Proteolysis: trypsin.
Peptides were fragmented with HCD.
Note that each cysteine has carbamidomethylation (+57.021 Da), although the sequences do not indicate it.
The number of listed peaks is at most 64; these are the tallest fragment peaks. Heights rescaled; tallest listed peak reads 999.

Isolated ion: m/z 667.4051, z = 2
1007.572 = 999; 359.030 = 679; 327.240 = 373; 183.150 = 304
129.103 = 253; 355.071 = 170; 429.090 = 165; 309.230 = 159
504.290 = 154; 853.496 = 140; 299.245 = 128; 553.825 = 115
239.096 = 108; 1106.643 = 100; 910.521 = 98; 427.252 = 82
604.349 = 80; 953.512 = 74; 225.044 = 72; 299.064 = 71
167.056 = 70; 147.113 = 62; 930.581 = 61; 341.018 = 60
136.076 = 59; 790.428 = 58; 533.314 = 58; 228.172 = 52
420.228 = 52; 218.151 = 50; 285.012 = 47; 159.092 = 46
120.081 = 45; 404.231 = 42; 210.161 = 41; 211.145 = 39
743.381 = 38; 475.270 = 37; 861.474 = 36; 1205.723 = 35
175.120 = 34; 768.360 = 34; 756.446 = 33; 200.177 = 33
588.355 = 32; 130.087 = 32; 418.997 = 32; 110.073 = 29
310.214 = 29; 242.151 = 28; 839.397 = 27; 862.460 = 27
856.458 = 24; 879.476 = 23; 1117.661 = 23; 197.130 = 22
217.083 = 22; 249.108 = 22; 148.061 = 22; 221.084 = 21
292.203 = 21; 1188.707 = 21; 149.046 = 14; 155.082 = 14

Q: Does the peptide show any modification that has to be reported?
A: The answer is no.

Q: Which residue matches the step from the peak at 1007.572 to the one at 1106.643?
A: The spacing of 99.071 matches valine (V), whose residue mass is 99.068.

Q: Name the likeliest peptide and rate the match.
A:
1) KVVPGPPALAWAK (99%)

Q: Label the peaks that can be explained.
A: {"147.113": "y1", "218.151": "y2", "404.231": "y3", "475.270": "y4", "588.355": "y5", "756.446": "y7", "853.496": "y8", "427.252": "y8^2", "910.521": "y9", "1007.572": "y10", "504.290": "y10^2", "1106.643": "y11", "553.825": "y11^2", "228.172": "b2", "327.240": "b3", "930.581": "b10", "129.103": "y1-H2O", "130.087": "y1-NH3", "210.161": "b2-H2O", "211.145": "b2-NH3", "309.230": "b3-H2O", "310.214": "b3-NH3", "200.177": "a2", "299.245": "a3", "155.082": "int. PG", "197.130": "int. VP", "420.228": "int. PGPPA", "533.314": "int. PGPPAL", "159.092": "W immonium"}

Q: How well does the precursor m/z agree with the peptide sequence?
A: The theoretical value, m/z 667.4032, yields a relative error of +2.9 ppm.

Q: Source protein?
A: Serine/threonine-protein kinase H2 (PSKH2, Q96QS6), residues 8 to 20.